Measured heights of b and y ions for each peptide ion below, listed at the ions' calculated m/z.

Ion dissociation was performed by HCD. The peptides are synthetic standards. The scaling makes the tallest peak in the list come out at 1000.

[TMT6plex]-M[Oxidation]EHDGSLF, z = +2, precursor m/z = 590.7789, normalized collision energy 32
(166.086,60) <y1>
(279.170,95) <y2>
(377.206,12) <b1>
(379.671,310) <b4++>
(408.181,488) <b5++>
(451.697,1000) <b6++>
(506.248,60) <b2>
(508.239,119) <b7++>
(643.307,95) <b3>
(675.310,12) <y6>
(758.334,60) <b4>
(815.356,36) <b5>
(902.388,95) <b6>
(1015.472,12) <b7>

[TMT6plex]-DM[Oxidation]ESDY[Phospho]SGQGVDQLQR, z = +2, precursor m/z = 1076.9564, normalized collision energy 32
(175.119,250) <y1>
(303.178,110) <y2>
(345.197,450) <b1>
(416.262,100) <y3>
(492.233,80) <b2>
(544.320,1000) <y4>
(621.275,130) <b3>
(659.347,150) <y5>
(708.307,50) <b4>
(758.416,40) <y6>
(815.437,140) <y7>
(823.334,220) <b5>
(943.496,40) <y8>
(1000.517,100) <y9>
(1066.364,40) <b6>
(1087.549,70) <y10>
(1153.396,40) <b7>
(1210.417,30) <b8>
(1330.579,190) <y11>
(1338.476,40) <b9>
(1395.497,20) <b10>
(1445.606,30) <y12>
(1494.566,30) <b11>
(1532.638,90) <y13>
(1609.593,100) <b12>
(1661.680,10) <y14>
(1737.651,20) <b13>
(1808.716,20) <y15>
(1978.794,10) <b15>

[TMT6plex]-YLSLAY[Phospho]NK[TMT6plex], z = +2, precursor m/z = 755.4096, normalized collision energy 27
(376.276,180) <y1>
(393.234,430) <b1>
(490.319,110) <y2>
(506.318,440) <b2>
(593.350,260) <b3>
(706.434,1000) <b4>
(733.348,140) <y3>
(777.471,170) <b5>
(804.385,260) <y4>
(917.469,140) <y5>
(1004.502,260) <y6>
(1020.500,30) <b6>
(1117.586,160) <y7>
(1134.543,50) <b7>

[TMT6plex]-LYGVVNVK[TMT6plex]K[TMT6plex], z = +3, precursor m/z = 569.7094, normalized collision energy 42
(343.254,690) <b1>
(376.276,1000) <y1>
(416.805,100) <y3++>
(473.826,180) <y4++>
(506.318,300) <b2>
(523.360,180) <y5++>
(563.339,370) <b3>
(572.895,100) <y6++>
(601.405,270) <y7++>
(662.407,500) <b4>
(666.426,80) <b8++>
(682.937,470) <y8++>
(733.534,200) <y2>
(761.476,140) <b5>
(832.602,60) <y3>
(875.519,190) <b6>
(946.645,160) <y4>
(974.587,110) <b7>
(1045.713,200) <y5>

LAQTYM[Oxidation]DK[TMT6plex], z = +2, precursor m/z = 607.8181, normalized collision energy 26
(185.128,230) <b2>
(313.187,410) <b3>
(376.276,300) <y1>
(401.204,190) <y4++>
(414.235,300) <b4>
(451.728,160) <y5++>
(491.303,490) <y2>
(515.757,830) <y6++>
(551.276,230) <y7++>
(577.298,90) <b5>
(638.338,920) <y3>
(801.401,730) <y4>
(902.449,1000) <y5>
(1030.508,90) <y6>

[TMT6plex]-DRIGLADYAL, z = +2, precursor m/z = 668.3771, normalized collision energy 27
(132.102,30) <y1>
(203.139,60) <y2>
(345.197,50) <b1>
(366.202,10) <y3>
(392.748,20) <b5++>
(428.266,30) <b6++>
(485.780,1000) <b7++>
(501.298,20) <b2>
(567.311,260) <b8++>
(602.830,620) <b9++>
(855.525,10) <b6>
(970.552,20) <b7>
(991.557,20) <y9>
(1133.615,20) <b8>

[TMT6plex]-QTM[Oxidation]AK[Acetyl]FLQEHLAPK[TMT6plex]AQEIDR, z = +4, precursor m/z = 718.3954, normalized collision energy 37
(120.081,560) <imm. F>
(175.119,710) <y1>
(290.146,40) <y2>
(358.229,130) <b1>
(403.230,160) <y3>
(424.231,330) <b5++>
(459.276,90) <b2>
(497.765,90) <b6++>
(502.958,160) <y11+++>
(532.273,50) <y4>
(544.817,30) <y7++>
(545.972,20) <y12+++>
(554.307,20) <b7++>
(588.658,40) <y13+++>
(593.343,940) <y8++>
(606.312,130) <b3>
(626.353,80) <y14+++>
(628.862,1000) <y9++>
(660.331,50) <y5>
(675.376,70) <y15+++>
(677.349,150) <b4>
(682.858,40) <b9++>
(685.404,840) <y10++>
(731.368,70) <y6>
(732.078,40) <y16+++>
(751.387,80) <b10++>
(753.933,650) <y11++>
(807.929,30) <b11++>
(818.454,380) <y12++>
(843.448,40) <b12++>
(847.455,340) <b5>
(882.484,280) <y13++>
(899.488,50) <b19+++>
(939.026,190) <y14++>
(994.523,190) <b6>
(1012.560,160) <y15++>
(1107.607,80) <b7>
(1185.679,160) <y8>
(1256.716,120) <y9>
(1364.708,70) <b9>
(1369.800,30) <y10>